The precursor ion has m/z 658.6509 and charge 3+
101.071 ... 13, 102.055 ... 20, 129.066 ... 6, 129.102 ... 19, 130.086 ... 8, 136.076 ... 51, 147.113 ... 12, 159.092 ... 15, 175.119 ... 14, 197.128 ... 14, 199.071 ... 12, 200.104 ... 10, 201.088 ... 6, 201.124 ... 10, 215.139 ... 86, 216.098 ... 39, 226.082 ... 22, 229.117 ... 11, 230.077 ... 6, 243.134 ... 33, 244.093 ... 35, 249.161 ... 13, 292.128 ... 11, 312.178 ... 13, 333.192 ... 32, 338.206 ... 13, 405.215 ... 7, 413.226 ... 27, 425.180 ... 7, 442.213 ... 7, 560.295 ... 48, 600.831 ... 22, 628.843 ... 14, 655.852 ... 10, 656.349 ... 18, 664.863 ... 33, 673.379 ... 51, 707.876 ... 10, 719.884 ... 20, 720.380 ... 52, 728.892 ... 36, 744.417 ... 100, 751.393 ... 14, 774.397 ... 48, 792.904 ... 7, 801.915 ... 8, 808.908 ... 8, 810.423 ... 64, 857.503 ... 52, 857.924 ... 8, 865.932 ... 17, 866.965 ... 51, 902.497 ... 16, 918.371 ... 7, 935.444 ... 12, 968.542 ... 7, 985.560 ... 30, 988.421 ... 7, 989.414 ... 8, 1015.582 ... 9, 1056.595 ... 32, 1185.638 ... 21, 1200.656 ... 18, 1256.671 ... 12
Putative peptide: NENDSGTAEAQIALFTHR
ID confidence: near certain
Modified residues: none | Chemical formula: C82H128N26O31 | Precursor mass error: +3.5 ppm | Backbone bonds with an ion: 15 of 17 | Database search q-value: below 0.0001 | Precursor neutral mass: 1972.931 Da | Stretches of unproven order: N1-E2, G6-T7
Fragment assignments:
101.071  imm(Q)
102.055  imm(E)
175.119  y1
200.104  int. AQ
201.088  int. AE
216.098  a2
226.082  b2-H2O
230.077  int. ND
244.093  b2
312.178  y2
413.226  y3
560.295  y4
628.843  y11++
656.349  y5-NH3
673.379  y5
707.876  y13++
744.417  y6
751.393  y14++
808.908  y15++
857.503  y7
865.932  y16++
985.560  y8
1056.595  y9
1185.638  y10
1256.671  y11
Probably co-isolated: EILYQQGQLKPNMVWK (3+, m/z 659.02): y1 147.113, b2 243.134, y2 333.192, y6 774.397, y7 902.497, y8 1015.582, y10 1200.656

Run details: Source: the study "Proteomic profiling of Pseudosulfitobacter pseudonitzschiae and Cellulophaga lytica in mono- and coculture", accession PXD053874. Organisms in this study: Cellulophaga lytica and Pseudosulfitobacter pseudonitzschiae. The enzyme used for digestion was trypsin. Instrument: Orbitrap Exploris 480; fragmentation: HCD.